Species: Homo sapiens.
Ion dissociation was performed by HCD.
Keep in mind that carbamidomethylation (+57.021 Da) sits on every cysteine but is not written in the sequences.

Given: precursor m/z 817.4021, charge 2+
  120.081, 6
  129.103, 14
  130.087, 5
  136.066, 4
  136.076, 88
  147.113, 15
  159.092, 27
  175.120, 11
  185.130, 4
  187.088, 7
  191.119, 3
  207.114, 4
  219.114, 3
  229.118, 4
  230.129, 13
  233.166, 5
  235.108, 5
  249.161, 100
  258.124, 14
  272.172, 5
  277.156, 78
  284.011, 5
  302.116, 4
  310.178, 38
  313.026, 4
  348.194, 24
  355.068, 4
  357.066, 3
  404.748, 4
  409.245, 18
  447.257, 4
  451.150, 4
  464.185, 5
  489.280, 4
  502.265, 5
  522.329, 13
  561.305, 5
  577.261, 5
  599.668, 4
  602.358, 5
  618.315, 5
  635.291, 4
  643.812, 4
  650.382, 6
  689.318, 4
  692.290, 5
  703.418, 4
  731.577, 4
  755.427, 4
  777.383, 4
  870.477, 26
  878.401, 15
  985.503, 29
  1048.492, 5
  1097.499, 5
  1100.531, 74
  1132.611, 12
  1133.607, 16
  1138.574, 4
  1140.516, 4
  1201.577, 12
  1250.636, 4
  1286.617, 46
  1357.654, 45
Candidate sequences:
- LYAWDDGYQIVYK (99%)
Protein match: Olfactomedin-like protein 3 (OLFML3, Q9NRN5) | Taxon: Homo sapiens | Neutral mass: 1632.790 Da
Fragment ions: {"y1-H2O": 129.103, "y1-NH3": 130.087, "immonium Y": 136.076, "y1": 147.113, "immonium W": 159.092, "YA-CO internal": 207.114, "AW-CO internal": 230.129, "YA internal": 235.108, "a2": 249.161, "AW internal": 258.124, "b2": 277.156, "WD internal": 302.116, "y2": 310.178, "b3": 348.194, "y3": 409.245, "DDGY internal": 451.150, "y4": 522.329, "y10-NH3 2+": 635.291, "y10 2+": 643.812, "y5": 650.382, "y7": 870.477, "y8": 985.503, "y9": 1100.531, "y10": 1286.617, "y11": 1357.654}